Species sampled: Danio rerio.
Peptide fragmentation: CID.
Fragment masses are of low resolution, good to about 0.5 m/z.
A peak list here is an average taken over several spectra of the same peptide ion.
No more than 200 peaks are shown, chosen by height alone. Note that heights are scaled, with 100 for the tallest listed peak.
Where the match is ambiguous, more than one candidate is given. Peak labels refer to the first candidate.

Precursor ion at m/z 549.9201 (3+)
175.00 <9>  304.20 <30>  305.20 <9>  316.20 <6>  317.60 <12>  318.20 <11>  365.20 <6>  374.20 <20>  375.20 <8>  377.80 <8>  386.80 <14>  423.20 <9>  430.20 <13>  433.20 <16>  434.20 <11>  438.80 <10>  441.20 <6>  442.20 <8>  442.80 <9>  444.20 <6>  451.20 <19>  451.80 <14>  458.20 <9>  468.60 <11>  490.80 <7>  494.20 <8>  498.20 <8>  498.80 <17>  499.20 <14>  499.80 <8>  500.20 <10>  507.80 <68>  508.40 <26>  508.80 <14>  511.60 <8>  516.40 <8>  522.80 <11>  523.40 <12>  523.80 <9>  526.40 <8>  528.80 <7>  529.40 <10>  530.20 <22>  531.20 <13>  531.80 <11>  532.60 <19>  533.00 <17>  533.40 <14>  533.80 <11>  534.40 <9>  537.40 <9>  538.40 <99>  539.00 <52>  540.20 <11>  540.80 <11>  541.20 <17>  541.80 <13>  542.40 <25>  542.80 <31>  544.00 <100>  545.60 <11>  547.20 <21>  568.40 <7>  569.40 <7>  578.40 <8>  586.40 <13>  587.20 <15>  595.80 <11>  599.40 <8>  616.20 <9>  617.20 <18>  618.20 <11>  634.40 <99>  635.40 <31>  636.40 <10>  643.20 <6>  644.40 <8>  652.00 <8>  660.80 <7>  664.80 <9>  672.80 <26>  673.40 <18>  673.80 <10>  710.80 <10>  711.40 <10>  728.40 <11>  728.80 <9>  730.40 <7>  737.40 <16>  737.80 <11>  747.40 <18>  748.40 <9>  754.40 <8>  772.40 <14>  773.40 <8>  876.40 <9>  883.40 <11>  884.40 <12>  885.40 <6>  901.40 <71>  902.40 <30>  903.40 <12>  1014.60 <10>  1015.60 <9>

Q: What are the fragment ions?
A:
  304.20 y2
  433.20 y3
  547.20 y4
  634.40 y5
  747.40 y6
  876.40 y7
  438.80 y7^2+
  531.80 y9^2+
  595.80 y10^2+
  710.80 y12^2+
  458.20 b4
  586.40 b5
  643.20 b6
  772.40 b7
  386.80 b7^2+
  901.40 b8
  451.20 b8^2+
  1014.60 b9
  507.80 b9^2+
  672.80 b12^2+
  737.40 b13^2+
  730.40 y6-17
  441.20 b4-17
  568.40 b5-18
  754.40 b7-18
  377.80 b7-18^2+
  883.40 b8-18
  599.40 b11-18^2+
  544.00 prec-18^3+
  635.40 y5 M+1
  748.40 y6 M+1
  773.40 b7 M+1
  902.40 b8 M+1

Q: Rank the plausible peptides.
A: QVTEQGEELSNEER
Conf.: 0.99

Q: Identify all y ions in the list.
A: y2, y3, y4, y5, y6, y7, y9, y10 and y12.